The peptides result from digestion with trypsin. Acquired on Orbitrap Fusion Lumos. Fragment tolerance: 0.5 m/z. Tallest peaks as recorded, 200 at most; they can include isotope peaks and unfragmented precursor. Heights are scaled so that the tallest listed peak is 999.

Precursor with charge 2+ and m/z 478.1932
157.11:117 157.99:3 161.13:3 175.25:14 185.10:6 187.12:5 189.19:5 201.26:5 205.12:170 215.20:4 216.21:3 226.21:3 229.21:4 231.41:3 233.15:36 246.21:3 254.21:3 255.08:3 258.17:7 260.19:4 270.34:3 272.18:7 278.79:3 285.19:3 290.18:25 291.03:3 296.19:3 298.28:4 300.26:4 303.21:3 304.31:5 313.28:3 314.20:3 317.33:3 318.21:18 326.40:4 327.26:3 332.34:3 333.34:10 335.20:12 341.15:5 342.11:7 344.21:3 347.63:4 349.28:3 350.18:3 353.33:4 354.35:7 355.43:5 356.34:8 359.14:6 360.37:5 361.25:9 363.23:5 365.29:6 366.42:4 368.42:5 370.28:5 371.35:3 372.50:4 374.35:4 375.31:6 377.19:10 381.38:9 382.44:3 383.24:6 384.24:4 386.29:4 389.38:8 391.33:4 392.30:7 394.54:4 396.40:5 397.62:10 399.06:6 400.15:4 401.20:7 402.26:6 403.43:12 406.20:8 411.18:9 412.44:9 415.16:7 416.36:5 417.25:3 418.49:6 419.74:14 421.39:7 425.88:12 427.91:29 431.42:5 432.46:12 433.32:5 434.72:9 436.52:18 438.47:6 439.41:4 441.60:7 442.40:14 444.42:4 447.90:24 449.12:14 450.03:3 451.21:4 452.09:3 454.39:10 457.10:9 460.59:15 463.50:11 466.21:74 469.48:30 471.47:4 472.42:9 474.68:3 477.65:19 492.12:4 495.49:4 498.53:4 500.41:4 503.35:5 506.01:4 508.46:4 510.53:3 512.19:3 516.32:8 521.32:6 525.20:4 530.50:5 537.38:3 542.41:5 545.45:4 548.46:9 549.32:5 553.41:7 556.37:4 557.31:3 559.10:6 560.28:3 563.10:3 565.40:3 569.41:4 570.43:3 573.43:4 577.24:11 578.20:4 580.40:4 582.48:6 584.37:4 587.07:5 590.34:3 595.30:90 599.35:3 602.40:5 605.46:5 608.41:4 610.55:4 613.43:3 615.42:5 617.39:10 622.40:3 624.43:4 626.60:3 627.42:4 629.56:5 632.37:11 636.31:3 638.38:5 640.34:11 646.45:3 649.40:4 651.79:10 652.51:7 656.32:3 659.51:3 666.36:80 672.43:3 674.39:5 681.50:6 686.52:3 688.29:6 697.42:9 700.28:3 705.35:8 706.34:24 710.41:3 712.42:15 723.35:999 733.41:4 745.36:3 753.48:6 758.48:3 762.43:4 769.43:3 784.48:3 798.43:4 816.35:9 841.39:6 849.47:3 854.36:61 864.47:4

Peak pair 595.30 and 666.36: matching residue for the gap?
Spacing 71.06 -> alanine (A), residue mass 71.04.

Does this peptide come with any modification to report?
Yes. Modification list: carbamidomethylation on C7.

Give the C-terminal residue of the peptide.
R, arginine.

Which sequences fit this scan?
#1 TMGAEMC(cam)R | 99%

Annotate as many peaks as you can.
y3+ 466.21; y4+ 595.30; y5+ 666.36; y6+ 723.35; y7+ 854.36; y7++ 427.91; b2+ 233.15; b3+ 290.18; y1-H2O+ 157.11; y6-NH3+ 706.34; a2+ 205.12; precursor-H2O++ 469.48

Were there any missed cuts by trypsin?
Zero missed sites.

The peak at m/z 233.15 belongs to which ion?
The annotation at m/z 233.15 is b2+, which stands for the first 2 residues (TM), charge 1+.

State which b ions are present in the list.
b2 and b3.

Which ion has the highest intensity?
m/z 723.35 represents y6+, namely the last 6 residues (GAEMCR), charge 1+.